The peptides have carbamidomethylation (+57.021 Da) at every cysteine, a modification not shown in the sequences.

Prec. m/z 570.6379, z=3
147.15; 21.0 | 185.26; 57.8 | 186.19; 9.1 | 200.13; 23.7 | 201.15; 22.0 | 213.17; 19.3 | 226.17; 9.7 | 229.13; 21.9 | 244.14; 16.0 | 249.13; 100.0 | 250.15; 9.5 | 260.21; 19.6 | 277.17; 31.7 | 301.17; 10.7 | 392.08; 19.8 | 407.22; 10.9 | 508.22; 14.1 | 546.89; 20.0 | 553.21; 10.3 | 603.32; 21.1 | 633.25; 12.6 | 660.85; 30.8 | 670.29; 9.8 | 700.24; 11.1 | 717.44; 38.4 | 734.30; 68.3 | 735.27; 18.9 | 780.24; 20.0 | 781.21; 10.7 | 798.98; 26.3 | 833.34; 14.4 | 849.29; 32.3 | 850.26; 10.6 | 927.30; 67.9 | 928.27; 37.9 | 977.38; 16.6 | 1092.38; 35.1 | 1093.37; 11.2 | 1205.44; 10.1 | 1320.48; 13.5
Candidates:
1. IYIDLN[Deamidated]KDPETFLK [confident]
Elemental formula: C80H124N16O25
Mass error: -0.3 ppm
Explained intensity: 57%
Bond coverage: 12 of 13
Neutral mass: 1708.892 Da
Order not shown by the fragments: P9-E10
Peak annotations: 147.15 = y1, 249.13 = a2, 260.21 = y2, 277.17 = b2, 407.22 = y3, 508.22 = y4, 546.89 = y9^2, 603.32 = y10^2, 660.85 = y11^2, 717.44 = y12^2, 734.30 = y6, 735.27 = y6 iso1, 798.98 = y13^2, 849.29 = y7, 850.26 = y7 iso1, 977.38 = y8, 1092.38 = y9, 1093.37 = y9 iso1, 1205.44 = y10, 1320.48 = y11

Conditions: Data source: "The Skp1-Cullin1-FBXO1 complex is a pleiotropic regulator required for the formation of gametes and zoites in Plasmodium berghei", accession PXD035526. Species of origin: Plasmodium berghei anka. Conditions of this sample: strain: ANKA; extract: anti-HA co-immunoprecipitation. The fragment scans are low resolution (about ±0.5 m/z).